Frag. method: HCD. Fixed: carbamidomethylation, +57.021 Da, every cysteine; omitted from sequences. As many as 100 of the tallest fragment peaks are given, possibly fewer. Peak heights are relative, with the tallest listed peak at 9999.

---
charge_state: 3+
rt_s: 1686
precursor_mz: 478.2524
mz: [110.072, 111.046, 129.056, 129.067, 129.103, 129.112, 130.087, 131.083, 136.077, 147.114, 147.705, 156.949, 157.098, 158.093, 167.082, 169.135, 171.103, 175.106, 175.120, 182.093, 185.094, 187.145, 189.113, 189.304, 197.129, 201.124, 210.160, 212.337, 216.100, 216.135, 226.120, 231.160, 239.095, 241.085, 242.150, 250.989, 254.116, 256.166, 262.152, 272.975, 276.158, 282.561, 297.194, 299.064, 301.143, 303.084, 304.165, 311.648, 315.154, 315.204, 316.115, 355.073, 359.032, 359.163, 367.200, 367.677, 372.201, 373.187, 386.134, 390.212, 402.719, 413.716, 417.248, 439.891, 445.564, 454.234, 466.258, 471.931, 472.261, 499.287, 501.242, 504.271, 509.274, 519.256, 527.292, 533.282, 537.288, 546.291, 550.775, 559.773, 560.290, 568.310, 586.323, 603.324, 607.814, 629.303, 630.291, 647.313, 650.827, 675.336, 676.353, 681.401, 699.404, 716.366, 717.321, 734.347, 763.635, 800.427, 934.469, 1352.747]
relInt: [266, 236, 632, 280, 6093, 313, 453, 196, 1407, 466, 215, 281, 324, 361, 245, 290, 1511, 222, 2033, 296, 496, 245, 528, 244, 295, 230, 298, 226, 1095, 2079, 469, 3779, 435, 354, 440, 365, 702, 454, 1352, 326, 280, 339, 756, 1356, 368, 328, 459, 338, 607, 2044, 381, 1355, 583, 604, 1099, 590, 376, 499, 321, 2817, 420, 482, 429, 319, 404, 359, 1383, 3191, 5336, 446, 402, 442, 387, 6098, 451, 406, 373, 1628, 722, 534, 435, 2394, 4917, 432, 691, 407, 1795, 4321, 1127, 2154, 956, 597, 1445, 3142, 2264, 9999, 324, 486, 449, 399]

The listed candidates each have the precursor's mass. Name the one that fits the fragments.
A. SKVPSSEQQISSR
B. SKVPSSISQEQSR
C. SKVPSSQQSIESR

B = SKVPSSISQEQSR.

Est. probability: 0.99
Annotated peaks: int. PS-28 at 157.098, y1-17 at 158.093, int. PS-18 at 167.082, int. VP-28 at 169.135, y1 at 175.120, int. PS at 185.094, int. VP at 197.129, int. SI at 201.124, int. SQ at 216.100, b2 at 216.135, y2 at 262.152, b3-18 at 297.194, y5-18(2+) at 315.154, b3 at 315.204, y6-17(2+) at 359.163, y6(2+) at 367.677, y3-18 at 372.201, y3-17 at 373.187, y3 at 390.212, b5 at 499.287, y4-18 at 501.242, y4 at 519.256, y10-18(2+) at 550.775, y10(2+) at 559.773, b6-18 at 568.310, b6 at 586.323, y5-18 at 629.303, y5-17 at 630.291, y5 at 647.313, b7-18 at 681.401, b7 at 699.404, y6-17 at 717.321, y6 at 734.347, y8 at 934.469